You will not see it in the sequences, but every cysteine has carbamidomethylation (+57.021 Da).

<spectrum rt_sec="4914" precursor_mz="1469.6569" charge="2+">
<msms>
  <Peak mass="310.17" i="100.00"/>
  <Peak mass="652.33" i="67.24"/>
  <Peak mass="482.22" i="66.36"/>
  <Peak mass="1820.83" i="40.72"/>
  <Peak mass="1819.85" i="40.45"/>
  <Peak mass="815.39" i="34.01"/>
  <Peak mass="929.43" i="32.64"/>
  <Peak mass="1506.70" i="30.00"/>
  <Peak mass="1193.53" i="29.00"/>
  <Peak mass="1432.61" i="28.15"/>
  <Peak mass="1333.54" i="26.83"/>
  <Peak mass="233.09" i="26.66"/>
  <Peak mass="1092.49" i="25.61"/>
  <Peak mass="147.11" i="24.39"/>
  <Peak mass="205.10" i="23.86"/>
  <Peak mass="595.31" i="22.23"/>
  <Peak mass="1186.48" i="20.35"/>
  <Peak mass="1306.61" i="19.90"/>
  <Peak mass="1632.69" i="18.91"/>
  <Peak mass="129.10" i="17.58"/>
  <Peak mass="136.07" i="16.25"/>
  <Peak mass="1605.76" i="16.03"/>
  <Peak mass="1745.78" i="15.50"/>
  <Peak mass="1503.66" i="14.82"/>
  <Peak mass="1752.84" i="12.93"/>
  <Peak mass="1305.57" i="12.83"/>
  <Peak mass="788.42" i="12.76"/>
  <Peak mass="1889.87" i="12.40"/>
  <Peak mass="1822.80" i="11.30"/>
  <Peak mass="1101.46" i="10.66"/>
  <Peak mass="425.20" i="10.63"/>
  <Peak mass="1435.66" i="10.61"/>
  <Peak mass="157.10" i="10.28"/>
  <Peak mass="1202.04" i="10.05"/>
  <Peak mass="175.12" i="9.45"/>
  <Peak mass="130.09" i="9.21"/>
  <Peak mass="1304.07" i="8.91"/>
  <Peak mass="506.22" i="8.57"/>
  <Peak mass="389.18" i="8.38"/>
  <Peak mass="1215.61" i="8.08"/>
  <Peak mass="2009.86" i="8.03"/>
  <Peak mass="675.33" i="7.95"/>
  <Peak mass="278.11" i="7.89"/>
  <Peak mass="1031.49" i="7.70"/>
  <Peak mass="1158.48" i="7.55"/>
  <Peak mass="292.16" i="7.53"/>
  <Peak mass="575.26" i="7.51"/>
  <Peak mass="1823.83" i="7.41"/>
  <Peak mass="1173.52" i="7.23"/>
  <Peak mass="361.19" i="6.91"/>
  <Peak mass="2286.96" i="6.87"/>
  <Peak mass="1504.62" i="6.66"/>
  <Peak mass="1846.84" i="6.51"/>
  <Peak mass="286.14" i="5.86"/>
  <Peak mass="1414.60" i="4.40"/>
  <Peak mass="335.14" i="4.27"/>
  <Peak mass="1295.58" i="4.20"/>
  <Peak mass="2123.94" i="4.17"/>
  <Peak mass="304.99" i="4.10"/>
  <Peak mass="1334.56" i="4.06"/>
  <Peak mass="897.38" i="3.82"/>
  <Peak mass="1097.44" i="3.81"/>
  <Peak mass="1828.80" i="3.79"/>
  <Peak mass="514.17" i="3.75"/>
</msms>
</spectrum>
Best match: TMVGFGPEDDHFVAELTYNYGIGDYK
Certainty: very strong
Mods: none
Formula: C134H188N30O43S
Backbone bonds with an ion: 21 of 25
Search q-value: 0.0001
Protein match: Glyoxalase domain-containing protein 4 (Glod4, Q9CPV4)
Species: Mus musculus
Measured neutral mass: 2937.299 Da
Order taken from the database: T1-M2, P7-D10
Annotation: 147.11 = y1, 310.17 = y2, 425.20 = y3, 482.22 = y4, 595.31 = y5, 652.33 = y6, 815.39 = y7, 929.43 = y8, 1092.49 = y9, 1193.53 = y10, 1306.61 = y11, 1435.66 = y12, 1506.70 = y13, 1605.76 = y14, 1752.84 = y15, 1889.87 = y16, 1173.52 = y20^2, 1202.04 = y21^2, 1304.07 = y23^2, 233.09 = b2, 389.18 = b4, 1186.48 = b11, 1333.54 = b12, 1432.61 = b13, 1503.66 = b14, 1632.69 = b15, 1745.78 = b16, 1846.84 = b17, 2009.86 = b18, 2123.94 = b19, 2286.96 = b20, 129.10 = y1-18, 130.09 = y1-17, 292.16 = y2-18, 1295.58 = y23-17^2, 575.26 = b6-18, 1414.60 = b13-18, 1828.80 = b17-18, 205.10 = a2, 361.19 = a4, 1158.48 = a11, 157.10 = internal VG, 278.11 = internal YN, 286.14 = internal IGD, 136.07 = imm Y

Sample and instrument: organism=Mus musculus. Sample conditions: material: male germ cells; fraction: fraction 2. Protein digestion was performed with trypsin. Instrument = Q Exactive HF; fragmentation = HCD.